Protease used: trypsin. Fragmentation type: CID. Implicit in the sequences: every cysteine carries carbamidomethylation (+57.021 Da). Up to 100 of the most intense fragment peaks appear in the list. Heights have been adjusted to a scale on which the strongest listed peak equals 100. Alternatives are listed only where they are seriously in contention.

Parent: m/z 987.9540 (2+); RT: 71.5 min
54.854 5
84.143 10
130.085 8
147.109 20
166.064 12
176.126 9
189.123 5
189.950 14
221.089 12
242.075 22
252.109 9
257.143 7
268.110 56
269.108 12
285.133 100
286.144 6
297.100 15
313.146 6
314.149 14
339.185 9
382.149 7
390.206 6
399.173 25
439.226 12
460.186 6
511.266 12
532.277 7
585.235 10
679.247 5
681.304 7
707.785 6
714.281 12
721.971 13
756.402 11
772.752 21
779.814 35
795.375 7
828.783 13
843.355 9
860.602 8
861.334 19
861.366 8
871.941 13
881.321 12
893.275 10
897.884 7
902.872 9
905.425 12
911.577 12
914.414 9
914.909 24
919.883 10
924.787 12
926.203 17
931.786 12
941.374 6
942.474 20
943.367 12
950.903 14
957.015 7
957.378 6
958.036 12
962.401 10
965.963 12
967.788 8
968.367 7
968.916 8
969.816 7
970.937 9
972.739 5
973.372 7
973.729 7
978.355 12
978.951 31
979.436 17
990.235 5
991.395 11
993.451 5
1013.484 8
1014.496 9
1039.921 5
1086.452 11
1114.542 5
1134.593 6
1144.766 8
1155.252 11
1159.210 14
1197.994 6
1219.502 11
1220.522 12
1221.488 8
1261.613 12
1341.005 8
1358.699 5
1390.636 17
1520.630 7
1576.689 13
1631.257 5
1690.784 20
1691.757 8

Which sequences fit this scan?
- FHNGEEFTAADFVATYR 99%

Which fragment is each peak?
257.143: a2, 285.133: b2, 382.149: b3-NH3, 399.173: b3, 439.226: y3, 585.235: b5, 714.281: b6, 756.402: y6, 843.355: b7-H2O, 861.366: b7, 905.425: y16-H2O++, 914.414: y16++, 942.474: y8, 962.401: b8, 978.951: precursor-H2O++, 979.436: precursor-NH3++, 1086.452: b10-H2O, 1114.542: y10, 1219.502: b11, 1261.613: y11, 1390.636: y12, 1690.784: y15

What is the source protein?
ABC transporter substrate-binding protein (oppA, I3R270), residues 131 to 147.

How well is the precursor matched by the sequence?
By calculation the m/z is 987.9527, which means an error of +1.3 ppm.